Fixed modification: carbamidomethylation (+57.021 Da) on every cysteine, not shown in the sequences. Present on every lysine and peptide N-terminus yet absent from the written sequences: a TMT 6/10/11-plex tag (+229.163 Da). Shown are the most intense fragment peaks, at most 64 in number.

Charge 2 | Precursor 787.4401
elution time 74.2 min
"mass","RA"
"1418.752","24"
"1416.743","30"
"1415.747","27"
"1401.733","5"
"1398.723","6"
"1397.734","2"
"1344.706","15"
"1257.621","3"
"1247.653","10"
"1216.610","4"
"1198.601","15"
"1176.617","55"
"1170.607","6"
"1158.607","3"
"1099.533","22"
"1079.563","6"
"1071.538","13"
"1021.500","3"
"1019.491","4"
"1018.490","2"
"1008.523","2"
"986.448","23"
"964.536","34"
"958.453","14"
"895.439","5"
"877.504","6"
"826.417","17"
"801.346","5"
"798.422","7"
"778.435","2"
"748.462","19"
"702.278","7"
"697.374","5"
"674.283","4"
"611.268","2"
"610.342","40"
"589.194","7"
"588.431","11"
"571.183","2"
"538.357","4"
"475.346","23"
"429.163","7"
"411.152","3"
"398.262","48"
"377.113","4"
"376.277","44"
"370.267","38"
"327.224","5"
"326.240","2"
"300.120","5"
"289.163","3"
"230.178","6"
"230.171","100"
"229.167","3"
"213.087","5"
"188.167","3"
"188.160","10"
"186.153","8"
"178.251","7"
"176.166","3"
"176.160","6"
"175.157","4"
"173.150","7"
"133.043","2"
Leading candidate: PAPDSECLVK (prob. 0.99)
Modifications: only the fixed ones | Calculated mass: 1572.8587 Da | Bonds covered: 9 of 9 | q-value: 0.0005 | Protein's organism: Desulfitobacterium hafniense | Observed mass: 1572.866 Da | Order not shown by the fragments: none
Ion assignments:
- imm(C(cam)), 133.043
- internal PD, 213.087
- tag ion, 230.171
- internal PDS, 300.120
- b1, 327.224
- a2, 370.267
- y1, 376.277
- internal SEC, 377.113
- b2, 398.262
- internal PDSE, 429.163
- y2, 475.346
- y3, 588.431
- internal PDSEC, 589.194
- b4, 610.342
- b5, 697.374
- internal PDSECL, 702.278
- y4, 748.462
- prec-H2O++, 778.435
- a6, 798.422
- b6, 826.417
- y5, 877.504
- a7, 958.453
- y6, 964.536
- b7, 986.448
- a8, 1071.538
- y7, 1079.563
- b8, 1099.533
- y8-H2O, 1158.607
- a9, 1170.607
- y8, 1176.617
- b9, 1198.601
- y9, 1247.653

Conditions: The sample was prepared from Desulfitobacterium hafniense DCB-2. The protease used was trypsin. Precursors were fragmented using HCD; instrument: Orbitrap Fusion Lumos.